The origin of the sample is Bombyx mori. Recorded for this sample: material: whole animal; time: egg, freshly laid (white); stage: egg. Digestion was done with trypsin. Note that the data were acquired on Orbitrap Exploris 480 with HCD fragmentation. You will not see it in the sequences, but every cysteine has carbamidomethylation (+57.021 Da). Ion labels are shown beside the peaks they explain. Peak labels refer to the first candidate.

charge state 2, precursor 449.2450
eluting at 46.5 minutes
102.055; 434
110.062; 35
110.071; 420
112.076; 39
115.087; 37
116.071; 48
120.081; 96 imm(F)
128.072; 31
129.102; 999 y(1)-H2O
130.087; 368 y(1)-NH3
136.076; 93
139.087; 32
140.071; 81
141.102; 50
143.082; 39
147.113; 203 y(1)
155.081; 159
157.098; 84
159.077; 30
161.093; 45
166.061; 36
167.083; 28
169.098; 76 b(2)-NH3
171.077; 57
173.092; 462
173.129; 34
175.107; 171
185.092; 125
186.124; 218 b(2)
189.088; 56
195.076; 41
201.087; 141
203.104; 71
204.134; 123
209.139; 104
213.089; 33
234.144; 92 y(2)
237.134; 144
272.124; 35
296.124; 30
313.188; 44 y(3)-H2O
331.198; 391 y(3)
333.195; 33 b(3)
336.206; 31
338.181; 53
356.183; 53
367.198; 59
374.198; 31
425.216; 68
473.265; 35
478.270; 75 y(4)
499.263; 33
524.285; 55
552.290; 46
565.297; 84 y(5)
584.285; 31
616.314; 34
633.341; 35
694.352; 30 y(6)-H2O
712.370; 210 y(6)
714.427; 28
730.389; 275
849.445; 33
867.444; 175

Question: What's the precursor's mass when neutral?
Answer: 896.475 Da, found by subtracting 1.00728 from the m/z and multiplying the difference by 2.

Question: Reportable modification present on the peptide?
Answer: No, there is none to report.

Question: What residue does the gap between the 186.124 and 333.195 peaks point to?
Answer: The spacing comes out at 147.071. That corresponds to phenylalanine (F), residue mass 147.068.

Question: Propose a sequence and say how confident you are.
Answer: GKFSFPSK
Assignment confidence: very strong
Not ruled out: n/a

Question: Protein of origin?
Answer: Vitellogenin (VG, Q27309), residues 961 to 968; number of other genes with the same peptide: 1.

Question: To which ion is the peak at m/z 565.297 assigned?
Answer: m/z 565.297 is due to y(5), that is, the last 5 residues (SFPSK), charge 1+.

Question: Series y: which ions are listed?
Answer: y1, y2, y3, y4, y5 and y6.